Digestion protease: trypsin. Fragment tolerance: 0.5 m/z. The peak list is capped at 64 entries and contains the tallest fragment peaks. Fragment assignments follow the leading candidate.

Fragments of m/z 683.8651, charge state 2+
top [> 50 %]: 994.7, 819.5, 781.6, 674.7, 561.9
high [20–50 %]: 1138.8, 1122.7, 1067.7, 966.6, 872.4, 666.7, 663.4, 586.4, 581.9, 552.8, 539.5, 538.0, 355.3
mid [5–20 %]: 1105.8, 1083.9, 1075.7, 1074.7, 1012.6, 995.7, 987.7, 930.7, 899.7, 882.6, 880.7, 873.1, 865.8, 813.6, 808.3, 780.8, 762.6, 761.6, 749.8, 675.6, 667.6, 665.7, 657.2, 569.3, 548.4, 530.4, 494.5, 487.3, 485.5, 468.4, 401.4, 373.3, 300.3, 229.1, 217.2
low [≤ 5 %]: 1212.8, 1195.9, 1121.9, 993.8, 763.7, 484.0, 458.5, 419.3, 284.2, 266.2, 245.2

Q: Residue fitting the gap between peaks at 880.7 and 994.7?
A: Peak-to-peak difference 114.0; matches asparagine (N), residue mass 114.0.

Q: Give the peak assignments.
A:
* 284.2 = y2
* 468.4 = y4
* 539.5 = y5
* 667.6 = y6
* 781.6 = y7
* 880.7 = y8
* 994.7 = y9
* 1122.7 = y10
* 561.9 = y10 2+
* 245.2 = b2
* 373.3 = b3
* 487.3 = b4
* 586.4 = b5
* 899.7 = b8
* 1012.6 = b9
* 1083.9 = b10
* 1212.8 = b11
* 266.2 = y2-H2O
* 1105.8 = y10-NH3
* 569.3 = b5-NH3
* 882.6 = b8-NH3
* 217.2 = a2
* 355.3 = y3 or b3-H2O
* 674.7 = precursor-H2O 2+

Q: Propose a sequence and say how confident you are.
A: MIQNVNQALAEK[Label:13C(6)15N(2)] [firm, 99%]

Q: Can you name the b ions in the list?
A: b2, b3, b4, b5, b8, b9, b10 and b11.

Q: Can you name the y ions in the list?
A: y2, y4, y5, y6, y7, y8, y9 and y10.

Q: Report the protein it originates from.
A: TelA-like protein SAV1406 (SAV1406, P60107), residues 243 to 254.

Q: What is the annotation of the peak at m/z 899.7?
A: For m/z 899.7, the assignment is b8: the first 8 residues (MIQNVNQA), charge 1+.